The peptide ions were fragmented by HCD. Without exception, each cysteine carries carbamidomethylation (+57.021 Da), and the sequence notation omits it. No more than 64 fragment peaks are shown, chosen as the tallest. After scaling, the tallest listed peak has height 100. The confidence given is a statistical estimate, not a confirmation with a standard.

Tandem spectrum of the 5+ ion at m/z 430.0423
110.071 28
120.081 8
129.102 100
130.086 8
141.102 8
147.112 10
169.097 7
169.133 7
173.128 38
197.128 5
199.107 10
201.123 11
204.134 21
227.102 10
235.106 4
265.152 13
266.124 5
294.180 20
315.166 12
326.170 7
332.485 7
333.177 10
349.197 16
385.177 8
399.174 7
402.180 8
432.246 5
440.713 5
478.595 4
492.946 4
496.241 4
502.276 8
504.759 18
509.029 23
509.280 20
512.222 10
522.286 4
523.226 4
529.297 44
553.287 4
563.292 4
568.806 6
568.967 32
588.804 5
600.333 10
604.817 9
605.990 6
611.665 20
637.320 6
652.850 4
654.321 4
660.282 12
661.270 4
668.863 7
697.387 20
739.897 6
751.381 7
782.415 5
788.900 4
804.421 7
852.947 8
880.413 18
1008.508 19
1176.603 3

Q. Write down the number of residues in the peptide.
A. Its length is 20 residues.

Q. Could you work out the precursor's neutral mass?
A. Computed: 2145.175 Da. Method: (m/z − 1.00728) × 5.

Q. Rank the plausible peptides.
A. ISIKPEGVREPDKPAPVEGK - 99%

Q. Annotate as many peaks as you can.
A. 129.102 = y1-H2O | 130.086 = y1-NH3 | 147.112 = y1 | 173.128 = a2 | 201.123 = b2 | 204.134 = y2 | 265.152 = y5++ | 315.166 = y3-H2O | 326.170 = int. PVE | 333.177 = y3 | 349.197 = y7++ | 432.246 = y4 | 529.297 = y5 | 568.967 = y16+++ | 600.333 = y6 | 611.665 = y17+++ | 652.850 = b12-NH3++ | 697.387 = y7 | 739.897 = y14++ | 804.421 = y15++ | 852.947 = y16++

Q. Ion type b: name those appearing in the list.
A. b2.

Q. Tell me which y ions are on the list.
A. y1, y2, y3, y4, y5, y6, y7, y14, y15, y16 and y17.

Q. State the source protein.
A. Reticulon-1 (RTN1, Q16799), residues 229 to 248.

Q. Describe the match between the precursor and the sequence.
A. Taking 430.0432 as the calculated m/z, the error equals -2.0 ppm.